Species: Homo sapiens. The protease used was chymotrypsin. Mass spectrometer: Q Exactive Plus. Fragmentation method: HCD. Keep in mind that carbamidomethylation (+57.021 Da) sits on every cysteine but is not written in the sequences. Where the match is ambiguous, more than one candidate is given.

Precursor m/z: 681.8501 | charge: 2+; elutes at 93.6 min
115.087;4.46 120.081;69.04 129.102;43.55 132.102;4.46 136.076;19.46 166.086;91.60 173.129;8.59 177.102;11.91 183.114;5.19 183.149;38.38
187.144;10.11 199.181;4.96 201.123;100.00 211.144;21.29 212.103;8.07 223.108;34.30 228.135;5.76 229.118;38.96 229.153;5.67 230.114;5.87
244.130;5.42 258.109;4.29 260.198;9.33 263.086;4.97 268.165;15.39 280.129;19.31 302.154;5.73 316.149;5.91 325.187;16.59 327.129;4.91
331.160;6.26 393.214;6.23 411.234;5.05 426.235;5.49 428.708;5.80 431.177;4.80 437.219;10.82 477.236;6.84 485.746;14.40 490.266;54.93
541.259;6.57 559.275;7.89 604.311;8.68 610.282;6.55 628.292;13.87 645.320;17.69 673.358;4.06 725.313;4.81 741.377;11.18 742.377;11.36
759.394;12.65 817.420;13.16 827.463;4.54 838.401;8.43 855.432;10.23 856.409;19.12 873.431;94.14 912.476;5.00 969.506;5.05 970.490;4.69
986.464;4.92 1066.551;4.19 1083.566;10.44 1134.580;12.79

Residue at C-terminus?
It is phenylalanine (F).

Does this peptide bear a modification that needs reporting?
None.

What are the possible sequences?
DLSDKSINPLGGF
Conf.: secure, 99%

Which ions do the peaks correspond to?
a2+ 201.123
b8+ 873.431
y1+ 166.086
immonium F 120.081
y5+ 490.266
b2+ 229.118
int PL-CO 183.149
y2+ 223.108
int PL 211.144
y3+ 280.129
b8-NH3+ 856.409
int INP 325.187
int PLG 268.165
b9++ 485.746
b6-H2O+ 628.292
y11+ 1134.580
b7+ 759.394
b7-H2O+ 741.377
b8++ 437.219
b10+ 1083.566
y6+ 604.311
int NP 212.103
b5+ 559.275
b9-NH3++ 477.236
b5-H2O+ 541.259
int SDK 331.160
y4+ 393.214
b3+ 316.149
b8-NH3++ 428.708
int IN 228.135
int DK 244.130
b4+ 431.177
b9+ 970.490
b10-NH3+ 1066.551

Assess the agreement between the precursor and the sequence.
The computed m/z is 681.8486; the error is therefore +2.2 ppm.

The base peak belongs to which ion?
For m/z 201.123, the assignment is a2+: the first 2 residues (DL), charge 1+, minus CO.